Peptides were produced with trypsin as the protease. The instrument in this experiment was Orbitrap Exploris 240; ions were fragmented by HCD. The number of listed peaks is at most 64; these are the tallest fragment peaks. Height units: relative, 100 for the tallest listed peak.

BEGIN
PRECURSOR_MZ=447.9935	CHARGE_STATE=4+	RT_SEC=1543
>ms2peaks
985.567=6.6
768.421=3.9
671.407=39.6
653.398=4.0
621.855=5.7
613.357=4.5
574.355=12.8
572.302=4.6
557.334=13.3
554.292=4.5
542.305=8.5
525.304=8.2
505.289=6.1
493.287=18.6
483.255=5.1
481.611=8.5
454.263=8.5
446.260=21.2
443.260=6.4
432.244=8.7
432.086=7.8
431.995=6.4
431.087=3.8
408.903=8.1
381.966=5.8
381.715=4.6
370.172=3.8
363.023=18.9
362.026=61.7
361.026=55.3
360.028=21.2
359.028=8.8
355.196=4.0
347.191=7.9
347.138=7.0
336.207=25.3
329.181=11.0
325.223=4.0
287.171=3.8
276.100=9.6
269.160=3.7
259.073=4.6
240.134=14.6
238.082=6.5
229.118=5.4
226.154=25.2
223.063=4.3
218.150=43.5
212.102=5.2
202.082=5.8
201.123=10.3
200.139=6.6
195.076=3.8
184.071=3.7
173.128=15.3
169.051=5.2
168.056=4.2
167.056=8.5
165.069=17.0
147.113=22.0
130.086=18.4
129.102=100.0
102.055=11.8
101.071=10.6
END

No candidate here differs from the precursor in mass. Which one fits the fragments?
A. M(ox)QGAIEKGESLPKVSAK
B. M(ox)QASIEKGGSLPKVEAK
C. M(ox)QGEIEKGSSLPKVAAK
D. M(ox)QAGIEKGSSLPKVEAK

Answer: B
Matching b and y ions: 4 for A, 15 for B, 4 for C and 11 for D.

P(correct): 99%
Peaks accounted for: 129.102 is y1-H2O+, 218.150 is y2+, 671.407 is y6+, 336.207 is y6++, 147.113 is y1+, 446.260 is y4+, 493.287 is y10++, 130.086 is y1-NH3+, 557.334 is y11++, 574.355 is y5+, 102.055 is imm(E), 329.181 is y3-H2O+, 101.071 is imm(Q), 201.123 is y2-NH3+, 276.100 is b2+, 432.244 is p-CH4SO++++ isotope, 454.263 is internal PKVE, 481.611 is y14+++, 525.304 is internal PKVEA, 347.191 is y3+, 347.138 is b3+, 200.139 is y2-H2O+, 985.567 is y10+, 431.995 is p-CH4SO++++, 505.289 is y15+++, 202.082 is internal GGS, 621.855 is y12++, 212.102 is b2-CH4SO+, 483.255 is b5-CH4SO+, 259.073 is b2-NH3+, 653.398 is y6-H2O+, 325.223 is internal PKV, 355.196 is internal GSLP, 370.172 is b4-CH4SO+, 184.071 is internal GGS-H2O